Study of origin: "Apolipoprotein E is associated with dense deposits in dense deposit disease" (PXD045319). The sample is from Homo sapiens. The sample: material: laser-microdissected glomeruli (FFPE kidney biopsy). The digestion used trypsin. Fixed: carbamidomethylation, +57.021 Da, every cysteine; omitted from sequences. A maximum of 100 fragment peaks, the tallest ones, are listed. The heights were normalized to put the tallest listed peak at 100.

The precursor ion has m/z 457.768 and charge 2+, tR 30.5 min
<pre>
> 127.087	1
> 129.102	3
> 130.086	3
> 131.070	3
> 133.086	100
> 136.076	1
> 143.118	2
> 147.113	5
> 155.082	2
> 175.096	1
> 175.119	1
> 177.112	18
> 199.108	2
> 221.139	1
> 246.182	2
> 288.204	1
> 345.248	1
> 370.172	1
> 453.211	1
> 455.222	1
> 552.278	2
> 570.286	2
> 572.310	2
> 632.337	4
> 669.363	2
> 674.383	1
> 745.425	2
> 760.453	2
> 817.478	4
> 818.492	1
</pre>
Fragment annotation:
y1: 147.11
y2: 246.18
y3: 345.25
y7: 760.45
y8: 817.48
b2: 155.08
b4: 370.17
b6: 570.29
b7: 669.36
y1-H2O: 129.10
y1-NH3: 130.09
b5-H2O: 453.21
b6-H2O: 552.28
a2: 127.09
Proposed peptide: PGSQTVVVK (confidence 99%)
Mods: none | Elemental formula: C40H71N11O13 | Monoisotopic mass: 913.5233 Da | Residues whose order the peaks leave open: S3-Q4, T5-V6